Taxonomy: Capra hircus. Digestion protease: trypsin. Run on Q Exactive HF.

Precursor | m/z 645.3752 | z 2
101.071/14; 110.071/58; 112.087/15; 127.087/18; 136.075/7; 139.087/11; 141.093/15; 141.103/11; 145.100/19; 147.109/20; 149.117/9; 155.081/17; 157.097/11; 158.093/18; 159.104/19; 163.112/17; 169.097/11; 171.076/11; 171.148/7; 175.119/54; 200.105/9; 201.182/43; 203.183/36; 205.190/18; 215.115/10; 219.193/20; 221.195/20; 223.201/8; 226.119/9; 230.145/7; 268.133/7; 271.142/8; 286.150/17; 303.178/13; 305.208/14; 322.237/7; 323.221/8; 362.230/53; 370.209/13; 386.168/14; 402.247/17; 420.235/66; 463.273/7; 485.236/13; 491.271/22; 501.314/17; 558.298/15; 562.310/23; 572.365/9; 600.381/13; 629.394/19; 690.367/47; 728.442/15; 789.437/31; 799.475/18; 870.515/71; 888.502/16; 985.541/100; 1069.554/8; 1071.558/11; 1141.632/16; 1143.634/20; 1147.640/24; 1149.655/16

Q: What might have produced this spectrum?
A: (+304.21)-DAAQVVVAGR - almost certain

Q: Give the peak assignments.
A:
101.07,imm(Q)
112.09,imm(R-NH3)
158.09,y1-NH3
175.12,y1
215.12,y2-NH3
286.15,y3-NH3
303.18,y3
370.21,int(AAQV)
402.25,y4
420.24,b1
463.27,a2
491.27,b2
501.31,y5
562.31,b3
600.38,y6
690.37,b4
728.44,y7
789.44,b5
799.48,y8
870.52,y9
888.50,b6

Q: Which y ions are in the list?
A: y1, y3, y4, y5, y6, y7, y8 and y9.

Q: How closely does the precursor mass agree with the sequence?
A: Expected m/z 645.3776; deviation -3.7 ppm.

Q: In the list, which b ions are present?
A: b1, b2, b3, b4, b5 and b6.